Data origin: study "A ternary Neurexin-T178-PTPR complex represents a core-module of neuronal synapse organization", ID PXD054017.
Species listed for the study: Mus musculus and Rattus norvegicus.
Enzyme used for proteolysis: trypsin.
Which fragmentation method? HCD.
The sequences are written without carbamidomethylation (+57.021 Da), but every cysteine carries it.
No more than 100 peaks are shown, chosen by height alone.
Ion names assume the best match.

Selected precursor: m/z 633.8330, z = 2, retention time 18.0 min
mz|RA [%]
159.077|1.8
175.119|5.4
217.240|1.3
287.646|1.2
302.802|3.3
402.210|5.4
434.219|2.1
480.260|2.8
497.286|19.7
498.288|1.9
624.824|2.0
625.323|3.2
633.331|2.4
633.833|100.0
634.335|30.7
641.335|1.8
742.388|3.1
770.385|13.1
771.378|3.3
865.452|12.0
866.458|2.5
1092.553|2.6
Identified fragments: 633.83 = parent++, 634.34 = parent++ isotope, 497.29 = y(5), 770.39 = b(8), 865.45 = y(9), 175.12 = y(1), 402.21 = b(4), 625.32 = parent-NH3++, 742.39 = a(8), 480.26 = y(5)-NH3, 1092.55 = b(12), 866.46 = y(9) isotope, 434.22 = b(9)++, 624.82 = parent-H2O++, 498.29 = y(5) isotope, 159.08 = b(2), 641.34 = b(7)
Top candidate: SASRPAAEPPGAR
Assignment confidence: high, 99%
Calculated monoisotopic mass: 1265.6476 Da
Precursor mass error: +3.0 ppm
Share of listed intensity explained: 95%
Bonds covered: 6 of 12
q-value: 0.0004
Neutral mass: 1265.651 Da
Stretches of unproven order: S1-A2, S3-R4, P5-A7, P10-A12